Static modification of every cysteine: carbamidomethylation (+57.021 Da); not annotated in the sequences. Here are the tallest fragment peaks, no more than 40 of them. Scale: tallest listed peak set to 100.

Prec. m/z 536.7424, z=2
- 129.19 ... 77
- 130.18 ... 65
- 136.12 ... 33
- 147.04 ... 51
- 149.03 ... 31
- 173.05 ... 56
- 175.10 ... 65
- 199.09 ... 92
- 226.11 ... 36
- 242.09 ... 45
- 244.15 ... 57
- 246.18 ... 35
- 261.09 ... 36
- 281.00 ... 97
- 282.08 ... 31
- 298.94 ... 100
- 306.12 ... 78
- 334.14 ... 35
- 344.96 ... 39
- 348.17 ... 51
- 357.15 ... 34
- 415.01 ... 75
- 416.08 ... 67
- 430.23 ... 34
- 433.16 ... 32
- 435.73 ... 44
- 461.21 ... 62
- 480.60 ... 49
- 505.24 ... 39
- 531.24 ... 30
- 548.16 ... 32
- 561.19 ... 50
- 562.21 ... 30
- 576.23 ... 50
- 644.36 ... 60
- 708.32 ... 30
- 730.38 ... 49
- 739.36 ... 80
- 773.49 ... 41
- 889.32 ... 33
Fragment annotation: {"y1 +K": 147.04, "y2 +N": 261.09, "y3 +S": 348.17, "y4 +L": 461.21, "y5 +D": 576.23, "y6 +Y": 739.36, "b2 +M(ox)W": 334.14, "b5-NH3": 708.32, "a2": 306.12, "immonium Y": 136.12}
Likeliest peptide: M(ox)WYDLSNK
Conf.: firm, 99%
Mods: oxidation on M1; Formula: C48H69N11O15S; Explained intensity: 25%; Cleavages seen: 6 of 7; Organism: Trichodesmium erythraeum; Order taken from the database: M1-W2

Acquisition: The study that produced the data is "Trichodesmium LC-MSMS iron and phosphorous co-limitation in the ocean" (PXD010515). The origin of the sample is Trichodesmium erythraeum IMS101. Recorded for this sample: strain: IMS101. Enzyme: trypsin. The data come from Orbitrap Fusion. Expect fragment mass errors of up to 0.5 m/z.